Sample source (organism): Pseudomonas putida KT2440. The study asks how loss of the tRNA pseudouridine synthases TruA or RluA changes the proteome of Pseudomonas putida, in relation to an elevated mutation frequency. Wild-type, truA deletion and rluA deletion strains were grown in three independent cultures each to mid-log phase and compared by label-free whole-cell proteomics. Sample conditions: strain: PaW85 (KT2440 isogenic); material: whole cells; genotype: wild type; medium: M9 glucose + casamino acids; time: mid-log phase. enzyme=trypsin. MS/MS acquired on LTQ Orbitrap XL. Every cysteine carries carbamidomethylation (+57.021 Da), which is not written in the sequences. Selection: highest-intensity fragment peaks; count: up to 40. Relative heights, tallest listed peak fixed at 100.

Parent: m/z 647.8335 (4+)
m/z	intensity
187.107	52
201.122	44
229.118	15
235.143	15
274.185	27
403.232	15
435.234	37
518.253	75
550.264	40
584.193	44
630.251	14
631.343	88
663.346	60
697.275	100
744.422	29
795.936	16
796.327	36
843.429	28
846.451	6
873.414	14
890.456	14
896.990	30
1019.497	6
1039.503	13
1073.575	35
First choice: HDSDELVTTFELKTEVLLDEVR 99%
Theoretical neutral mass: 2587.3017 Da
Mass error: +1.2 ppm
Matched intensity: 63%
Order not shown by the fragments: H1-E5, F10-K13, T14-E15, V21-R22
Annotation: 201.122 -> int VT | 229.118 -> int EV | 274.185 -> y2 | 403.232 -> y3 | 518.253 -> y4 | 584.193 -> b5 | 631.343 -> y5 | 697.275 -> b6 | 744.422 -> y6 | 795.936 -> y13^2 | 846.451 -> y14^2 | 873.414 -> b15^2 | 896.990 -> y15^2 | 1073.575 -> y9